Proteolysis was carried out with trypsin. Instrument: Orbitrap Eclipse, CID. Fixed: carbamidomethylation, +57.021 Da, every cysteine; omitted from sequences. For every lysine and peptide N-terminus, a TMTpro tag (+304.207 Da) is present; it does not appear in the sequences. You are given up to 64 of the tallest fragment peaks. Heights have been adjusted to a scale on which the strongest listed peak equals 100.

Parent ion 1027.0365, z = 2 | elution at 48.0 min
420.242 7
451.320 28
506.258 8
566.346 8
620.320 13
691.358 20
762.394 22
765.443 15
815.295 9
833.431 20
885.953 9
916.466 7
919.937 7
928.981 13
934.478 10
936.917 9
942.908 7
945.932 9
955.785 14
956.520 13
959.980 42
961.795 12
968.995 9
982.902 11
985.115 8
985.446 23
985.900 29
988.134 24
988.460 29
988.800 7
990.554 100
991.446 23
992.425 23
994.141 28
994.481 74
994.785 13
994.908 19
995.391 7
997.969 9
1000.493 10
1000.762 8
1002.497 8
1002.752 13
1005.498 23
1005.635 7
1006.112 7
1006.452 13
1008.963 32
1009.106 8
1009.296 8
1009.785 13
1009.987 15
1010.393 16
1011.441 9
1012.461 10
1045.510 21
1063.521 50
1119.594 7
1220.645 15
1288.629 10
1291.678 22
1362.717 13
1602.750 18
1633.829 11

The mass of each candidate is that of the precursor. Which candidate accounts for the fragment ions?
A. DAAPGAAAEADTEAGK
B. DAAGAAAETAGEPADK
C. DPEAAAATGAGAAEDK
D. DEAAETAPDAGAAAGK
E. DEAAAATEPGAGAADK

E fits best. Matched fragment ions of the b and y series: 4 for A, 5 for B, 5 for C, 7 for D and 18 for E.

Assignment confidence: 99%
Marked peaks: 420.242 b1, 451.320 y1, 566.346 y2, 620.320 b3, 691.358 b4, 762.394 b5, 765.443 y5, 833.431 b6, 916.466 b7-18, 934.478 b7, 990.554 y8, 1045.510 b8-18, 1063.521 b8, 1119.594 y9, 1220.645 y10, 1288.629 b11, 1291.678 y11, 1362.717 y12, 1602.750 b15, 1633.829 y15